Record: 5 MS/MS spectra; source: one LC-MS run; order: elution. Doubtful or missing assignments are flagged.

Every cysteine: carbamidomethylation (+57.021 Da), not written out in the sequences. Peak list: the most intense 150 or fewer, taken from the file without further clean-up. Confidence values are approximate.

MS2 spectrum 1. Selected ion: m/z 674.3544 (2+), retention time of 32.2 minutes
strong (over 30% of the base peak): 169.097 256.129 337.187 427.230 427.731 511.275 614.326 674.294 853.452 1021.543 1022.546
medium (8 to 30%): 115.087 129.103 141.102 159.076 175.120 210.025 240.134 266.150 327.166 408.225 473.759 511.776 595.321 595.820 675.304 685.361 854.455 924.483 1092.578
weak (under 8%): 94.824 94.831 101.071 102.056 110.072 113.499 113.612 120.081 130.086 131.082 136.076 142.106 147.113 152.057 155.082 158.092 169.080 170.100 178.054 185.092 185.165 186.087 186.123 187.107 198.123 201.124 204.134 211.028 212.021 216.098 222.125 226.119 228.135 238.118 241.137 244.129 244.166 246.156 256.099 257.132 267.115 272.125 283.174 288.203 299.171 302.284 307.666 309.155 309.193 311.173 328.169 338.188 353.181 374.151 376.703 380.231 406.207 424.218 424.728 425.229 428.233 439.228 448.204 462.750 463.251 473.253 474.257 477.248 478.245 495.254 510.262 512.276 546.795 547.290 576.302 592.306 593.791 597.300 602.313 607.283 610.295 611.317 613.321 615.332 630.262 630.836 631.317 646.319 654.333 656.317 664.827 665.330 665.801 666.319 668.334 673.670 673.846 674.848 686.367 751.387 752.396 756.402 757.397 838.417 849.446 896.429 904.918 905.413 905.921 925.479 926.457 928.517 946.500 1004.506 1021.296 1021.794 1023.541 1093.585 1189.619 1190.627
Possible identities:
1. SAPAPAPAAPSSPAR, firm
Peak identities: 131.082 -> a2, 141.102 -> internal AP-CO, 142.106 -> internal AP-CO isotope, 158.092 -> y1-NH3, 159.076 -> b2, 169.097 -> internal AP, 170.100 -> internal AP isotope, 175.120 -> y1, 185.092 -> internal PS, 228.135 -> a3, 238.118 -> b3-H2O, 240.134 -> internal APA, 241.137 -> internal APA isotope, 246.156 -> y2, 256.129 -> b3, 257.132 -> b3 isotope, 266.150 -> internal PAP, 272.125 -> internal PSS, 299.171 -> a4, 309.155 -> b4-H2O, 311.173 -> internal APAA, 327.166 -> b4, 328.169 -> b4 isotope, 337.187 -> internal APAP, 338.188 -> internal APAP isotope, 406.207 -> b5-H2O, 408.225 -> internal PAPAA, 424.218 -> b5, 427.230 -> y9²⁺, 427.731 -> y9²⁺ isotope, 428.233 -> y9²⁺ 2nd isotope, 462.750 -> y10²⁺, 463.251 -> y10²⁺ isotope, 477.248 -> b6-H2O, 495.254 -> b6, 511.275 -> y11²⁺, 511.776 -> y11²⁺ isotope, 512.276 -> y11²⁺ 2nd isotope, 546.795 -> y12²⁺, 592.306 -> b7, 595.321 -> y13²⁺, 595.820 -> y13²⁺ isotope, 597.300 -> y6-NH3, 614.326 -> y6, 615.332 -> y6 isotope, 630.836 -> y14²⁺, 668.334 -> y7-NH3, 685.361 -> y7, 686.367 -> y7 isotope, 756.402 -> y8, 853.452 -> y9, 854.455 -> y9 isotope, 924.483 -> y10, 925.479 -> y10 isotope, 1021.543 -> y11, 1022.546 -> y11 isotope, 1023.541 -> y11 2nd isotope, 1092.578 -> y12, 1093.585 -> y12 isotope

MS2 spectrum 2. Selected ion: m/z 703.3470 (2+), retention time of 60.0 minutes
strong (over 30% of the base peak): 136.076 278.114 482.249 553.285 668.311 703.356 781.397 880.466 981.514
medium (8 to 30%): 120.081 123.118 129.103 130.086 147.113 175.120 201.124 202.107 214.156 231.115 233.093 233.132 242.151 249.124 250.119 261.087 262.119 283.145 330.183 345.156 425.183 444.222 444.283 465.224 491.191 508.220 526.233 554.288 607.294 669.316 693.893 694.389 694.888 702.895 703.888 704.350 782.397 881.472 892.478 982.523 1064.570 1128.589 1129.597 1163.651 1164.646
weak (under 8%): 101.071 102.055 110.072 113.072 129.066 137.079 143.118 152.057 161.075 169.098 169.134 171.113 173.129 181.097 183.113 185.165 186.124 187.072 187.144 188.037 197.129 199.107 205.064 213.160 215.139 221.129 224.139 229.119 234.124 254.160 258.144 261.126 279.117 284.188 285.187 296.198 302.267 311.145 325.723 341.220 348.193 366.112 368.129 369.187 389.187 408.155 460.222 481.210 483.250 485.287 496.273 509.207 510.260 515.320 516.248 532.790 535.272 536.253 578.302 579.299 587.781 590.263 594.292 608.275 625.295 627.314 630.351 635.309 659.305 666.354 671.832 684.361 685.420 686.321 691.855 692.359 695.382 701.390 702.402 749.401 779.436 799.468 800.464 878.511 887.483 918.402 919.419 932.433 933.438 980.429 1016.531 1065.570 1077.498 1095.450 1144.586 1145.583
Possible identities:
1. YNFTVIDAP[Oxidation]GHR, fair
2. YNFTVIDAPGH[Oxidation]R, speculative
The site of the modification is ambiguous.
Peak identities under the best match: 110.072 -> H immonium, 120.081 -> F immonium, 136.076 -> Y immonium, 137.079 -> Y immonium isotope, 173.129 -> internal TV-CO, 175.120 -> y1, 183.113 -> internal TV-H2O, 185.165 -> internal VI-CO, 187.072 -> internal DA, 201.124 -> internal TV, 213.160 -> internal VI, 221.129 -> internal FT-CO, 229.119 -> internal ID, 231.115 -> internal FT-H2O, 234.124 -> internal NF-CO, 249.124 -> internal FT, 250.119 -> a2, 261.087 -> b2-NH3, 262.119 -> internal NF, 278.114 -> b2, 279.117 -> b2 isotope, 330.183 -> internal FTV-H2O, 348.193 -> internal FTV, 408.155 -> b3-NH3, 425.183 -> b3, 465.224 -> y4-NH3, 482.249 -> y4, 483.250 -> y4 isotope, 508.220 -> b4-H2O, 509.207 -> b4-NH3, 526.233 -> b4, 536.253 -> y5-NH3, 553.285 -> y5, 554.288 -> y5 isotope, 607.294 -> b5-H2O, 608.275 -> b5-NH3, 625.295 -> b5, 668.311 -> y6, 669.316 -> y6 isotope, 781.397 -> y7, 782.397 -> y7 isotope, 880.466 -> y8, 881.472 -> y8 isotope, 981.514 -> y9, 982.523 -> y9 isotope, 1077.498 -> b10-NH3, 1128.589 -> y10, 1129.597 -> y10 isotope

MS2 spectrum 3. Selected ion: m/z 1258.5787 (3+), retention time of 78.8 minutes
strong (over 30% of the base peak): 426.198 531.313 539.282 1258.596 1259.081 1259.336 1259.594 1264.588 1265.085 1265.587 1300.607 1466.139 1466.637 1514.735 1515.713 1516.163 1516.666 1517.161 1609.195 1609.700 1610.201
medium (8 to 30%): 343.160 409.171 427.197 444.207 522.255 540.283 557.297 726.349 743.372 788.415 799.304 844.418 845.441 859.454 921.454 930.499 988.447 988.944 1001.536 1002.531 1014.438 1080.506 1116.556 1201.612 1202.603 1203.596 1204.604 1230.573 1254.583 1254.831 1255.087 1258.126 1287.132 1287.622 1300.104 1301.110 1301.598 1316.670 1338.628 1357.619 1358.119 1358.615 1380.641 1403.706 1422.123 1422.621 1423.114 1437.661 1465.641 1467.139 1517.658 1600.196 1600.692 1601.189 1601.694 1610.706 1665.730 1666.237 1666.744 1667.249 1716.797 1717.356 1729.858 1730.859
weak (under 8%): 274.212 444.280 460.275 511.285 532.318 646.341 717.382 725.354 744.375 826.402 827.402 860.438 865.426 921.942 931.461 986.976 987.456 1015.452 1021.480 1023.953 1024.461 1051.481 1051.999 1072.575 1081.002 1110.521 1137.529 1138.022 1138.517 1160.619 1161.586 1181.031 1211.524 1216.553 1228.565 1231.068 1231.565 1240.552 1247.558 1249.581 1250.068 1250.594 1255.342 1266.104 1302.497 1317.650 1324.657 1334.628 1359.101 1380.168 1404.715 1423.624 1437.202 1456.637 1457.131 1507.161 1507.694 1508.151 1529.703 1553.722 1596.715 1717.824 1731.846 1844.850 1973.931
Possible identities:
1. DNLTLWTSEDAPAEEEGADSKPTDEAAAAAADAGEK[Methyl]L, good
Peak identities: 274.212 -> y2, 343.160 -> b3, 426.198 -> b4-H2O, 427.197 -> b4-H2O isotope, 444.207 -> b4, 460.275 -> y4, 531.313 -> y5, 532.318 -> y5 isotope, 539.282 -> b5-H2O, 540.283 -> b5-H2O isotope, 557.297 -> b5, 646.341 -> y6, 717.382 -> y7, 725.354 -> b6-H2O, 726.349 -> b6-NH3, 743.372 -> b6, 744.375 -> b6 isotope, 788.415 -> y8, 826.402 -> b7-H2O, 827.402 -> b7-NH3, 844.418 -> b7, 859.454 -> y9, 865.426 -> y18²⁺, 930.499 -> y10, 931.461 -> b8, 986.976 -> y21²⁺, 1001.536 -> y11, 1002.531 -> y11 isotope, 1051.481 -> y22²⁺, 1072.575 -> y12, 1201.612 -> y13, 1228.565 -> b11-H2O, 1264.588 -> y26²⁺, 1265.085 -> y26²⁺ isotope, 1265.587 -> y26²⁺ 2nd isotope, 1300.104 -> y27²⁺, 1300.607 -> y27²⁺ isotope, 1301.110 -> y27²⁺ 2nd isotope, 1357.619 -> y28²⁺, 1358.119 -> y28²⁺ isotope, 1358.615 -> y28²⁺ 2nd isotope, 1422.123 -> y29²⁺, 1422.621 -> b27²⁺, 1423.114 -> b27²⁺ isotope, 1423.624 -> b27²⁺ 2nd isotope, 1456.637 -> y30-H2O²⁺, 1457.131 -> y30-H2O²⁺ isotope, 1465.641 -> y30²⁺, 1466.139 -> y30²⁺ isotope, 1466.637 -> y30²⁺ 2nd isotope, 1467.139 -> y30²⁺ 3rd isotope, 1507.161 -> y31-H2O²⁺, 1507.694 -> y31-NH3²⁺, 1514.735 -> y16, 1516.163 -> y31²⁺, 1516.666 -> y31²⁺ isotope, 1517.161 -> y31²⁺ 2nd isotope, 1517.658 -> y31²⁺ 3rd isotope, 1600.196 -> y32-H2O²⁺, 1600.692 -> y32-H2O²⁺ isotope, 1601.189 -> y32-H2O²⁺ 2nd isotope, 1601.694 -> y32-H2O²⁺ 3rd isotope, 1609.195 -> y32²⁺, 1609.700 -> y32²⁺ isotope, 1610.201 -> y32²⁺ 2nd isotope, 1610.706 -> y32²⁺ 3rd isotope, 1665.730 -> y33²⁺, 1666.237 -> y33²⁺ isotope, 1666.744 -> y33²⁺ 2nd isotope, 1667.249 -> y33²⁺ 3rd isotope, 1729.858 -> y18, 1730.859 -> y18 isotope

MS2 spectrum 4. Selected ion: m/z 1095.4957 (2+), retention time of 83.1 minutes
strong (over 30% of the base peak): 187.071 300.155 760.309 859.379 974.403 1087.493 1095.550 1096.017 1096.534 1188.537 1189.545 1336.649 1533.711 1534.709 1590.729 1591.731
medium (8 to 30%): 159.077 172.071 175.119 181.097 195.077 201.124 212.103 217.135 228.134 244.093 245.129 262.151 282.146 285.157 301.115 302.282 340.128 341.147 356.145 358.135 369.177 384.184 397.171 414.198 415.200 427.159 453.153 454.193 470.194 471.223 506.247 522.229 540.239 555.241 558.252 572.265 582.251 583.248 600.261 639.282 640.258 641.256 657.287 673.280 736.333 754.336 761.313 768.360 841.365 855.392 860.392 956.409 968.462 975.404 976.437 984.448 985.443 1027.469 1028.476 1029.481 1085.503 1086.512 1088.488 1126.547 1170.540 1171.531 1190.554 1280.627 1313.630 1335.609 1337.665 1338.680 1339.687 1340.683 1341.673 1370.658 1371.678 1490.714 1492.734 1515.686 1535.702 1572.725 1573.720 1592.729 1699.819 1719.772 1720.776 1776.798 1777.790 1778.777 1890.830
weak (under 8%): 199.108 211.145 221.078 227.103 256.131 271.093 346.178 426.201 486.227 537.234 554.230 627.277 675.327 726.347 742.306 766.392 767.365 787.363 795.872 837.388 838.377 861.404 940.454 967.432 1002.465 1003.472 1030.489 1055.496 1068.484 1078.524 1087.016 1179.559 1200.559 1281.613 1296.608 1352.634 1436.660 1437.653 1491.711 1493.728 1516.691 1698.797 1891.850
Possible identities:
1. DALNGEGPTFTIDVSDHSLSD, firm
Peak identities: 159.077 -> a2, 172.071 -> internal NG, 181.097 -> internal PT-H2O, 187.071 -> b2, 199.108 -> internal PT, 201.124 -> internal SL, 221.078 -> y2, 228.134 -> internal LN, 244.093 -> internal GEG, 256.131 -> internal GPT, 282.146 -> b3-H2O, 285.157 -> internal LNG, 300.155 -> b3, 301.115 -> internal NGE, 340.128 -> internal SDH, 341.147 -> internal GEGP, 346.178 -> internal PTF, 358.135 -> internal NGEG, 397.171 -> b4-NH3, 414.198 -> b4, 415.200 -> b4 isotope, 427.159 -> internal SDHS, 454.193 -> b5-NH3, 471.223 -> b5, 540.239 -> y5-H2O, 558.252 -> y5, 572.265 -> a6, 582.251 -> b6-H2O, 600.261 -> b6, 639.282 -> b7-H2O, 640.258 -> b7-NH3, 641.256 -> b7-NH3 isotope, 657.287 -> b7, 673.280 -> y6, 726.347 -> a8, 736.333 -> b8-H2O, 742.306 -> y7-H2O, 754.336 -> b8, 760.309 -> y7, 761.313 -> y7 isotope, 767.365 -> y14²⁺, 795.872 -> y15²⁺, 841.365 -> y8-H2O, 855.392 -> b9, 859.379 -> y8, 956.409 -> y9-H2O, 974.403 -> y9, 975.404 -> y9 isotope, 984.448 -> b10-H2O, 985.443 -> b10-H2O isotope, 1002.465 -> b10, 1003.472 -> b10 isotope, 1085.503 -> b11-H2O, 1086.512 -> b11-H2O isotope, 1087.493 -> y10, 1088.488 -> y10 isotope, 1170.540 -> y11-H2O, 1188.537 -> y11, 1189.545 -> y11 isotope, 1190.554 -> y11 2nd isotope, 1335.609 -> y12, 1436.660 -> y13, 1437.653 -> y13 isotope, 1515.686 -> y14-H2O, 1516.691 -> y14-H2O isotope, 1533.711 -> y14, 1534.709 -> y14 isotope, 1535.702 -> y14 2nd isotope, 1572.725 -> y15-H2O, 1573.720 -> y15-H2O isotope, 1590.729 -> y15, 1591.731 -> y15 isotope, 1592.729 -> y15 2nd isotope, 1719.772 -> y16, 1720.776 -> y16 isotope, 1776.798 -> y17, 1777.790 -> y17 isotope, 1890.830 -> y18

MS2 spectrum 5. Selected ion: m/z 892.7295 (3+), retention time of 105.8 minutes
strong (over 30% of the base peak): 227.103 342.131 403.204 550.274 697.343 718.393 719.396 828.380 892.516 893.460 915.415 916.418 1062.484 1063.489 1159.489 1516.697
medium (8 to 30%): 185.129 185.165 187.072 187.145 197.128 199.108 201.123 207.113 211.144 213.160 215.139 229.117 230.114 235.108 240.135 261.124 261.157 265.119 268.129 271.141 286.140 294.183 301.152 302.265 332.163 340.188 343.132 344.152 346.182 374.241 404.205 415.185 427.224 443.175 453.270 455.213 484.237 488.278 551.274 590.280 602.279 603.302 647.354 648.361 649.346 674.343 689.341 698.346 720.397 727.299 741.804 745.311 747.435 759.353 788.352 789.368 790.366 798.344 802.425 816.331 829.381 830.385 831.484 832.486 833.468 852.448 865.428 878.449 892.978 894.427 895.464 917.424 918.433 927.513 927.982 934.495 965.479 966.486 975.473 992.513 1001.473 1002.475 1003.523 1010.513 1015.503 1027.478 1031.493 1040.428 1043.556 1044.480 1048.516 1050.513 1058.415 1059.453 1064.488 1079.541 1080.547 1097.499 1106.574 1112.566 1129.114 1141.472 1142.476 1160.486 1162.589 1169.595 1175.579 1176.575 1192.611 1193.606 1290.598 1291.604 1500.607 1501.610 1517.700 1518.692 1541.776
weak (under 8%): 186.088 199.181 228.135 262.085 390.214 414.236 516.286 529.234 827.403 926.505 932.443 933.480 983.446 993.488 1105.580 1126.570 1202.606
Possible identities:
1. EGVESEGGAGGQTPEDIFSMFFGGGGR isolated at M+1, firm
Peak identities: 186.088 -> internal GQ, 187.072 -> b2, 199.108 -> internal TP, 201.123 -> internal VE-CO, 207.113 -> internal FS-CO, 227.103 -> internal PE, 229.117 -> internal VE, 230.114 -> internal QT, 235.108 -> internal FS, 268.129 -> b3-H2O, 286.140 -> b3, 342.131 -> internal PED, 343.132 -> internal PED isotope, 346.182 -> y4, 403.204 -> y5, 404.205 -> y5 isotope, 415.185 -> b4, 443.175 -> internal TPED, 455.213 -> internal PEDI, 550.274 -> y6, 551.274 -> y6 isotope, 602.279 -> internal PEDIF, 697.343 -> y7, 698.346 -> y7 isotope, 727.299 -> b8-H2O, 745.311 -> b8, 816.331 -> b9, 828.380 -> y8, 829.381 -> y8 isotope, 830.385 -> y8 2nd isotope, 915.415 -> y9, 916.418 -> y9 isotope, 917.424 -> y9 2nd isotope, 918.433 -> y9 3rd isotope, 1040.428 -> b12-H2O, 1044.480 -> y10-H2O, 1062.484 -> y10, 1063.489 -> y10 isotope, 1064.488 -> y10 2nd isotope, 1141.472 -> b13-H2O, 1142.476 -> b13-H2O isotope, 1159.489 -> b13, 1160.486 -> b13 isotope, 1175.579 -> y11, 1176.575 -> y11 isotope, 1290.598 -> y12, 1291.604 -> y12 isotope, 1500.607 -> b16, 1501.610 -> b16 isotope, 1516.697 -> y14, 1517.700 -> y14 isotope, 1518.692 -> y14 2nd isotope

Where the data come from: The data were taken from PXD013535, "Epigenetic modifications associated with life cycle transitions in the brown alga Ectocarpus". Taxon: Ectocarpus siliculosus. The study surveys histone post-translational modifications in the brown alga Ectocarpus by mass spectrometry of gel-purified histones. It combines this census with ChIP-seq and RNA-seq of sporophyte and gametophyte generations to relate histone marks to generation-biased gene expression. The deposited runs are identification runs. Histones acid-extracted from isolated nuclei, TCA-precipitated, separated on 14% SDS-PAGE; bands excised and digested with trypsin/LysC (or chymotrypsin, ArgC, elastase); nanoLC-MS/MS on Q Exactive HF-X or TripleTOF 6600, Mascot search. Experimental condition: strain: Ec32; material: histones from isolated nuclei; extract: acid-extracted histones, SDS-PAGE gel band, protease digest. The protein sample was treated with trypsin for digestion. Fragment spectra were generated by HCD and measured on Q Exactive HF-X.